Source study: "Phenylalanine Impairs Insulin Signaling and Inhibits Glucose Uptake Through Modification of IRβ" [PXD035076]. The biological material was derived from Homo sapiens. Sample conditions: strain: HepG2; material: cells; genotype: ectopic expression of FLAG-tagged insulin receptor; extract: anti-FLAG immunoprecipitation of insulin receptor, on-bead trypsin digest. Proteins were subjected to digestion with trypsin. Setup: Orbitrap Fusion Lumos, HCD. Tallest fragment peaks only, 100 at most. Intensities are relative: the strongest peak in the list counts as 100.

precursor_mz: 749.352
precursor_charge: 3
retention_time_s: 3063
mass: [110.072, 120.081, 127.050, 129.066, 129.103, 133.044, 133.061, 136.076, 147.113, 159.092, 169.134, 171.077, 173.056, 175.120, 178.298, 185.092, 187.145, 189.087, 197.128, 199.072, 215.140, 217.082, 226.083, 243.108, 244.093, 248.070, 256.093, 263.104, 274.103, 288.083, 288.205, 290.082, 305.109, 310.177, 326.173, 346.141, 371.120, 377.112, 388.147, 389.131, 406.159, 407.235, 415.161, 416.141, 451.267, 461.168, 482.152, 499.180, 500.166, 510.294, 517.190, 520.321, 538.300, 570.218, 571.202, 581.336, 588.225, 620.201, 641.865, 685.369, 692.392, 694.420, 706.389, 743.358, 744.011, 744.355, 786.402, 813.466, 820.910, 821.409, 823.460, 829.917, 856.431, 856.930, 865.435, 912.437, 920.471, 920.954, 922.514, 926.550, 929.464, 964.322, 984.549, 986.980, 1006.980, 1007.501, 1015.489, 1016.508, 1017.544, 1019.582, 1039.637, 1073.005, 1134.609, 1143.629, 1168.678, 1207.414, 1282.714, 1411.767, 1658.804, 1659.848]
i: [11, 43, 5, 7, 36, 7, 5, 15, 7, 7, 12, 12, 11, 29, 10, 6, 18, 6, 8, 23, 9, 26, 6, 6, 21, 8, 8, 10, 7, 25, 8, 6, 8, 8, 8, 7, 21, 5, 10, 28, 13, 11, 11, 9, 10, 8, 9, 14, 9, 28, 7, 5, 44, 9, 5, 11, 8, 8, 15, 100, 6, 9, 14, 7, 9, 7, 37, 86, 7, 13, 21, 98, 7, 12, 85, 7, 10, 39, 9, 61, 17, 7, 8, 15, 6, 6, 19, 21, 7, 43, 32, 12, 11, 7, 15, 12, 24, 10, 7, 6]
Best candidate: TN[Deamidated]GDQASC[Carbamidomethyl]ENELLKFSYIR
Reliability: 0.99
Modifications: deamidation on N2 and carbamidomethylation on C8
Intensity explained: 70%
Cleavages seen: 18 of 18
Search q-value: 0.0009
Source protein: Insulin receptor (INSR, P06213)
Residues: 488-506
Measured neutral mass: 2245.034 Da
Fragment assignments: {"120.081": "immonium F", "133.044": "immonium C(cam)", "136.076": "immonium Y", "173.056": "N[Deamidated]G internal", "175.120": "y(1)+", "189.087": "a(2)+", "199.072": "b(2)-H2O+", "217.082": "b(2)+", "244.093": "DQ internal", "248.070": "SC[Carbamidomethyl] internal", "256.093": "b(3)-H2O+", "274.103": "b(3)+", "288.083": "N[Deamidated]GD internal", "288.205": "y(2)+", "290.082": "C[Carbamidomethyl]E internal", "371.120": "b(4)-H2O+", "377.112": "SC[Carbamidomethyl]E internal", "389.131": "b(4)+", "407.235": "y(6)++", "416.141": "N[Deamidated]GDQ internal", "451.267": "y(3)+", "499.180": "b(5)-H2O+", "500.166": "b(5)-NH3+", "517.190": "b(5)+", "520.321": "y(8)++", "538.300": "y(4)+", "570.218": "b(6)-H2O+", "571.202": "b(6)-NH3+", "588.225": "b(6)+", "641.865": "y(10)++", "685.369": "y(5)+", "706.389": "y(11)++", "743.358": "precursor-H2O+++", "786.402": "y(12)++", "813.466": "y(6)+", "820.910": "y(13)-H2O++", "821.409": "y(13)-NH3++", "829.917": "y(13)++", "856.431": "y(14)-H2O++", "856.930": "y(14)-NH3++", "865.435": "y(14)++", "920.954": "y(15)-NH3++", "926.550": "y(7)+", "929.464": "y(15)++", "986.980": "y(16)++", "1006.980": "y(17)-NH3++", "1015.489": "y(17)++", "1039.637": "y(8)+", "1073.005": "y(18)++", "1168.678": "y(9)+", "1207.414": "b(11)+", "1282.714": "y(10)+", "1411.767": "y(11)+"}